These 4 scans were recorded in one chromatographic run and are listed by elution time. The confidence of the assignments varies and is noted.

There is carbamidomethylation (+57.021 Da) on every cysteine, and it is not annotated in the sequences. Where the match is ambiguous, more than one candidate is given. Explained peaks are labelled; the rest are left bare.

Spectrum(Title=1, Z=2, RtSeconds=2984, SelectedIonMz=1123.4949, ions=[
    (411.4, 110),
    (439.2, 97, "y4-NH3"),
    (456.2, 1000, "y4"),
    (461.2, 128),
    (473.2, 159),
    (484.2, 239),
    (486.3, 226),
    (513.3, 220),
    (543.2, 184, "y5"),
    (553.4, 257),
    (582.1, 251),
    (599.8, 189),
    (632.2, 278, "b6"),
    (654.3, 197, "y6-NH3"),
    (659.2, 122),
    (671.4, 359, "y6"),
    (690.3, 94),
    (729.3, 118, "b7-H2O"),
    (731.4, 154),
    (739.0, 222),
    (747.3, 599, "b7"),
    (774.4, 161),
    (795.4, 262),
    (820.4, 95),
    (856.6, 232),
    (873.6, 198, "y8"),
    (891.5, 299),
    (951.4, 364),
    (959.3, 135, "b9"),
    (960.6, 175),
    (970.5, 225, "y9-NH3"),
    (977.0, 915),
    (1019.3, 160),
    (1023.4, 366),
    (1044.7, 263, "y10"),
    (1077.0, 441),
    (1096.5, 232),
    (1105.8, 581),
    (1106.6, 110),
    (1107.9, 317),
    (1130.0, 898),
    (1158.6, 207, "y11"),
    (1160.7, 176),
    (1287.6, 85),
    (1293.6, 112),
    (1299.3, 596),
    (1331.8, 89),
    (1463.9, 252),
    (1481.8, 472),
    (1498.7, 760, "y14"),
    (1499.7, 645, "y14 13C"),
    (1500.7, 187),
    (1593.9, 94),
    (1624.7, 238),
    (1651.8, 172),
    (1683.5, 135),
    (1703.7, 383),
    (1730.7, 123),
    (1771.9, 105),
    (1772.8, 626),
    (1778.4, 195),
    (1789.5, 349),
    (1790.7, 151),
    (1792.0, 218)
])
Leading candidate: FQGNANDPDQNGNTTQSPPSR at M+1
P(correct): 75%
Other contenders: FQGNANDPDQN(deam)GNTTQSPPSR (prob. 5%); FQGNANDPDQ(deam)NGNTTQSPPSR (prob. 5%)

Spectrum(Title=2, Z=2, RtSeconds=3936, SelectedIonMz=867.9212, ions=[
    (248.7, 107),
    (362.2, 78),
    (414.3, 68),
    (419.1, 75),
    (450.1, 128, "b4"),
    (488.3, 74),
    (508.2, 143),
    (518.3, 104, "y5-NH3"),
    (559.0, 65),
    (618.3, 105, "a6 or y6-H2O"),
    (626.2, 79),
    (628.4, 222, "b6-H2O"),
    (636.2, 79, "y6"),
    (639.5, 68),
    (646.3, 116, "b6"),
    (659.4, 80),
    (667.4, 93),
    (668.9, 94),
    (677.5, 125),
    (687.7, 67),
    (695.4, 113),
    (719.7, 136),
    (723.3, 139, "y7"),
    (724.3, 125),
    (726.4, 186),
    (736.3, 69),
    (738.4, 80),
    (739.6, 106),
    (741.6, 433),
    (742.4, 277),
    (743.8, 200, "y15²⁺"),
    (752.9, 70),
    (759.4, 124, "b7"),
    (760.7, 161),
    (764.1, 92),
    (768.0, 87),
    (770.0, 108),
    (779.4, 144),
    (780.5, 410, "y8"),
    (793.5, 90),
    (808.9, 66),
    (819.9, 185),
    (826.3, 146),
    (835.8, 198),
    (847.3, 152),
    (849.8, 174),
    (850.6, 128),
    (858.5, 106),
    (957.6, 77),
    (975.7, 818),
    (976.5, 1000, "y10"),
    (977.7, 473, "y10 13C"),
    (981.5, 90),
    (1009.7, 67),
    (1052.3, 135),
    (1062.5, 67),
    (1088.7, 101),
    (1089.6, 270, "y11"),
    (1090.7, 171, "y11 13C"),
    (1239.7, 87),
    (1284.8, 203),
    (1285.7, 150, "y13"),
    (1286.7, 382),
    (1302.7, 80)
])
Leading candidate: M(ox)TNSPVLPVGSTTN(deam)GSR
P(correct): 70%

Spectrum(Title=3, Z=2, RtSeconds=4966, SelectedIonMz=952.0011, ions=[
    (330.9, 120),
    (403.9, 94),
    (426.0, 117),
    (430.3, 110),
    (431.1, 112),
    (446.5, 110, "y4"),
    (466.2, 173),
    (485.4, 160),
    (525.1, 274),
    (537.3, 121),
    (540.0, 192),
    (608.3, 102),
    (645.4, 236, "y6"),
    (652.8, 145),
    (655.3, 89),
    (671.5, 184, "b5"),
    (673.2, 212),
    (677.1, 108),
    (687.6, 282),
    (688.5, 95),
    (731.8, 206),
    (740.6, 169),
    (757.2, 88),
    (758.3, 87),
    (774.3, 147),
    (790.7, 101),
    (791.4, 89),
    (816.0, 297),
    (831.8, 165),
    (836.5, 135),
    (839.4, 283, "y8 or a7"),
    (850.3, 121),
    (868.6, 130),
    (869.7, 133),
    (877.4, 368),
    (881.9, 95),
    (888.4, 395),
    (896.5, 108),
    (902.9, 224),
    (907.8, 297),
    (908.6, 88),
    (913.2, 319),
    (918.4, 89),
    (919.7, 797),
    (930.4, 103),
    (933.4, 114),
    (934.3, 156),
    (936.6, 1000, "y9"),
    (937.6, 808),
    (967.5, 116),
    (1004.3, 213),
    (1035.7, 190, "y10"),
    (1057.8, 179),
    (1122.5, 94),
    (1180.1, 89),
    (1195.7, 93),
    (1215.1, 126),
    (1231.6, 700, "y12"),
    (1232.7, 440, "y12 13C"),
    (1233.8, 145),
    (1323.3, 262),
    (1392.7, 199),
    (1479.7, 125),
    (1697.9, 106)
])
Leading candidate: YFLSCPVVPGHAQVTVK at M+1
P(correct): 85%

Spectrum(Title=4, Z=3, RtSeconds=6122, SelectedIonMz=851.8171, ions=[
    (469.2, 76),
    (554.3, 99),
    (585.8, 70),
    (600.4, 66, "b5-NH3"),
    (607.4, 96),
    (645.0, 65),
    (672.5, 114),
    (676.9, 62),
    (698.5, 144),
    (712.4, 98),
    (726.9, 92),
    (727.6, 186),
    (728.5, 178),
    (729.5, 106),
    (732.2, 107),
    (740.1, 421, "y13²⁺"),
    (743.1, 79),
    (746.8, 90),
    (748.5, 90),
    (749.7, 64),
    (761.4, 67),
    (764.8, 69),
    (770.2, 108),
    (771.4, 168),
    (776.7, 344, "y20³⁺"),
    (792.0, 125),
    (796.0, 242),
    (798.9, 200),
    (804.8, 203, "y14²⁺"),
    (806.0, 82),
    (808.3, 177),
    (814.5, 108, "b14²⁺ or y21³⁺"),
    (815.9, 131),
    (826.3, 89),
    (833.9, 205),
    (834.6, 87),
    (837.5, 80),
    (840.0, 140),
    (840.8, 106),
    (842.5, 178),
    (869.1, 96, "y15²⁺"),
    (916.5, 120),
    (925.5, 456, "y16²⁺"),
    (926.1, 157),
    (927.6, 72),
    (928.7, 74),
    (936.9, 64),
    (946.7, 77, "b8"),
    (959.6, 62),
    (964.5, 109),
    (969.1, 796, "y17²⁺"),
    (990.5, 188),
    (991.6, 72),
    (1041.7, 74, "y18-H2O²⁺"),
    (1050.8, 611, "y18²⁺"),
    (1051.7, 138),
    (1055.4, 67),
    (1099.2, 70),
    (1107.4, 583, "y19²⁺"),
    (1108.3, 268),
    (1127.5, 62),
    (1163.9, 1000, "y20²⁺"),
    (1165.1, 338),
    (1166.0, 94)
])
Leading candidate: IIINYSLEQPSQLQVVPQN(deam)LKK
P(correct): 25%
Other contenders: IIINYSLEQPSQLQVVPQ(deam)NLKK (prob. 25%); IIINYSLEQ(deam)PSQLQVVPQNLKK (prob. 15%); IIINYSLEQPSQLQ(deam)VVPQNLKK (prob. 10%)

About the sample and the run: Origin (species): Homo sapiens. Sample conditions: strain: CAL-51; material: cell lysate immunoprecipitate; health: breast carcinoma; treatment: control IgG; extract: SDS-PAGE gel band above 170 kDa. Protein digestion was performed with trypsin. The spectra were recorded on LTQ Orbitrap Elite. Low-resolution MS/MS; allow 0.5 m/z on fragment masses.